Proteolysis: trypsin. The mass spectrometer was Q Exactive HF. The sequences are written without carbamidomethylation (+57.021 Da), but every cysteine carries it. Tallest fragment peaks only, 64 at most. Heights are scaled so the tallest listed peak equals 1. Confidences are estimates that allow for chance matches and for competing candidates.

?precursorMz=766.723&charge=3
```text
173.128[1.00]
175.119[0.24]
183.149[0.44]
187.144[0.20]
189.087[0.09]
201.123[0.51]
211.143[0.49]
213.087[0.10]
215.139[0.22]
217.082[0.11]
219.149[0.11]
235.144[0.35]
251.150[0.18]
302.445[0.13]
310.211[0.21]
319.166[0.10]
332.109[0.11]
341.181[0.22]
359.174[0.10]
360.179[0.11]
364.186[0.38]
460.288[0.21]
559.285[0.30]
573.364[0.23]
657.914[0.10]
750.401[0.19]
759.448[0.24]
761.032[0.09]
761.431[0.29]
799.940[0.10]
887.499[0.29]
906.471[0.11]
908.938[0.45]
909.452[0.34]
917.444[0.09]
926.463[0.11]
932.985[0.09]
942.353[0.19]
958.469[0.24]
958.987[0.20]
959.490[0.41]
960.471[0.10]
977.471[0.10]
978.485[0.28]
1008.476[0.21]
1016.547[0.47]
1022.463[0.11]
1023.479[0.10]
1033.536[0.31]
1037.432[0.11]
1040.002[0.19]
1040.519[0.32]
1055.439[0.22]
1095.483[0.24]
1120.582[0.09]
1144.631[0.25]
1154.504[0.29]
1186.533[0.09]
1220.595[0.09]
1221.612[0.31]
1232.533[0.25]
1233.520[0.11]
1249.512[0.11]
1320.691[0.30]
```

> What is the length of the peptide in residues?
The peptide is 20 residues long.

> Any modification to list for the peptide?
Yes, the peptide has cyclisation to pyroglutamate on the N-terminus.

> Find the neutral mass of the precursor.
Mass (neutral) 2297.147 Da, computed as (m/z − 1.00728) × 3.

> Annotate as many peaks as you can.
mz,ion
175.119,y1 +R
460.288,y4 +LTA
573.364,y5 +I
759.448,y6 +W
887.499,y7 +Q
1016.547,y8 +E
1144.631,y9 +K
932.985,y16^2
942.353,b9
1055.439,b10 +L
1154.504,b11 +V
1037.432,b10-H2O
761.032,precursor-NH3^3

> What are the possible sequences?
(-17.03)-QGQHFCGGSLVKEQWILTAR, probability 0.99

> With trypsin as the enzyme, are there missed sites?
1, located after K12.

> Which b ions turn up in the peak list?
b9, b10 and b11.

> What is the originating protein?
Hepatocyte growth factor-like protein (MST1, P26927), residues 502 to 521.